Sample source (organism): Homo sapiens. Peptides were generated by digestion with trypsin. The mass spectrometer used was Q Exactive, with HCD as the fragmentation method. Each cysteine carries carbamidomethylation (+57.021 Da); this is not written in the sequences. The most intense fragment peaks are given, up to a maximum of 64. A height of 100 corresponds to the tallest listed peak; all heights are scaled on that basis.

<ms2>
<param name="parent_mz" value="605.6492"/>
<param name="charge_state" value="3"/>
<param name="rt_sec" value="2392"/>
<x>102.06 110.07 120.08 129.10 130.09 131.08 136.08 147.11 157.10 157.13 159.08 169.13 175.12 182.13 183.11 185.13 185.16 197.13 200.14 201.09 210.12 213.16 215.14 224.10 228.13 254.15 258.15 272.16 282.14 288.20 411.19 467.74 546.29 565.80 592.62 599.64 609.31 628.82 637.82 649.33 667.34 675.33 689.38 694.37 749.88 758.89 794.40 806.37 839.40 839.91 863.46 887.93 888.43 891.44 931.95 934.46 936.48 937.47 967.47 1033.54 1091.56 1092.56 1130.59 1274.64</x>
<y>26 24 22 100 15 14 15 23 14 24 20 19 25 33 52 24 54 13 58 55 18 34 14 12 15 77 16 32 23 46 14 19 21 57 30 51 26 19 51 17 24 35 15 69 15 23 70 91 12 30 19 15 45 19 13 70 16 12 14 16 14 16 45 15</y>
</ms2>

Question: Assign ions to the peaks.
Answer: 102.06 [E immonium]; 169.13 [internal-PV-CO]; 175.12 [y1]; 197.13 [internal-PV]; 200.14 [a2]; 201.09 [internal-AE]; 210.12 [b2-H2O]; 228.13 [b2]; 258.15 [internal-LGS]; 282.14 [b3-NH3]; 288.20 [y2]; 411.19 [b4-NH3]; 467.74 [y7++]; 546.29 [y4]; 565.80 [y9++]; 599.64 [p-H2O+++]; 609.31 [y10++]; 628.82 [y11-H2O++]; 637.82 [y11++]; 667.34 [b7-H2O]; 675.33 [y5]; 694.37 [y12++]; 749.88 [y13-H2O++]; 758.89 [y13++]; 794.40 [y14++]; 806.37 [y6]; 863.46 [b9-H2O]; 934.46 [y7]; 1033.54 [y8]; 1130.59 [y9]; 1274.64 [y11]

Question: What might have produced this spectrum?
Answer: QVAELGSPVKMEEEIR
Assignment confidence: firm